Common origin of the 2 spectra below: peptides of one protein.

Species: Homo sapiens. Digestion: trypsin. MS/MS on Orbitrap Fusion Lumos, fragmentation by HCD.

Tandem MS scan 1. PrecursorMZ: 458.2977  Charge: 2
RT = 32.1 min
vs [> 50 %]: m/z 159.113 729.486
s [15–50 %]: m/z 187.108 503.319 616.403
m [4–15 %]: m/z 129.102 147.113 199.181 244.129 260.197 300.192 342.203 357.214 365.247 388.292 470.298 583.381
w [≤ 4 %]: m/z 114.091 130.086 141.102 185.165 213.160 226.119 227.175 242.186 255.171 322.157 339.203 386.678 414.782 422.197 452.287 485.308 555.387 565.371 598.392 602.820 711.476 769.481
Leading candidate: SVLLDKIK
Probability: 99%
Fragment matches: 147.113 y1, 260.197 y2, 388.292 y3, 503.319 y4, 616.403 y5, 729.486 y6, 365.247 y6(2+), 414.782 y7(2+), 187.108 b2, 300.192 b3, 769.481 b7, 129.102 y1-H2O, 130.086 y1-NH3, 242.186 y2-H2O, 485.308 y4-H2O, 598.392 y5-H2O, 711.476 y6-H2O, 159.113 a2, 185.165 internal VL-CO, 199.181 internal LL-CO, 213.160 internal VL, 227.175 internal LL, 244.129 internal DK, 342.203 internal LLD, 357.214 internal LDK, 470.298 internal LLDK

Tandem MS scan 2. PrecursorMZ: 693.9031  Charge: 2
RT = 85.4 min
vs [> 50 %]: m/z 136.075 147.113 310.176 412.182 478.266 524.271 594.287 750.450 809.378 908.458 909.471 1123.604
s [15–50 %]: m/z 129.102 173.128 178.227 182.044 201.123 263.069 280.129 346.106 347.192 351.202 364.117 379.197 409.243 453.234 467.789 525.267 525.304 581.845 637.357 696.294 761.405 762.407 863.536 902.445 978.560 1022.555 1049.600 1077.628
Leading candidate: (-17.03)-QIIDAINKVVYK
Probability: 99%
Fragment matches: 147.113 y1, 310.176 y2, 409.243 y3, 750.450 y6, 863.536 y7, 467.789 y8(2+), 1049.600 y9, 525.304 y9(2+), 581.845 y10(2+), 453.234 b4, 524.271 b5, 637.357 b6, 978.560 b9, 1077.628 b10, 129.102 y1-H2O, 136.075 imm Y

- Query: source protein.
  Collagen alpha-3(VI) chain (COL6A3, P12111).